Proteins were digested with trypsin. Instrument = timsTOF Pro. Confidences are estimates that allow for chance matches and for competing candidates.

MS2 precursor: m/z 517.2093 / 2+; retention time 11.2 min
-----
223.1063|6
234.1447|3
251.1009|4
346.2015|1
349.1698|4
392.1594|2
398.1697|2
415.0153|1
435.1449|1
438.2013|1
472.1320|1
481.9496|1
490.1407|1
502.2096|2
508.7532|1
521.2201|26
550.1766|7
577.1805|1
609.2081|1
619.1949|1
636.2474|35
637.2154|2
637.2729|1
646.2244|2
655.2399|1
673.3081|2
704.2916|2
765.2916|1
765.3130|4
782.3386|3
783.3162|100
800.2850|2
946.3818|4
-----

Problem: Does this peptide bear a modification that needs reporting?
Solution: Yes, the peptide bears deamidation on N7.

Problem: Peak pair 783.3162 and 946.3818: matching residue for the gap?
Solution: Observed 163.0656, residue mass 163.0633, matched to tyrosine (Y).

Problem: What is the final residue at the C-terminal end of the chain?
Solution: Lysine, i.e. K.

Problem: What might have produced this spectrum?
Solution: SYFDGDN[+0.9840]SK
Match probability: 99%
Other candidates: nothing close

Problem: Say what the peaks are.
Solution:
223.1063	a2
234.1447	y2
251.1009	b2
349.1698	y3
392.1594	y7^2
398.1697	b3
521.2201	y5
636.2474	y6
765.3130	y7-H2O
783.3162	y7
800.2850	b7
946.3818	y8

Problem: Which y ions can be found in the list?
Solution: y2, y3, y5, y6, y7 and y8.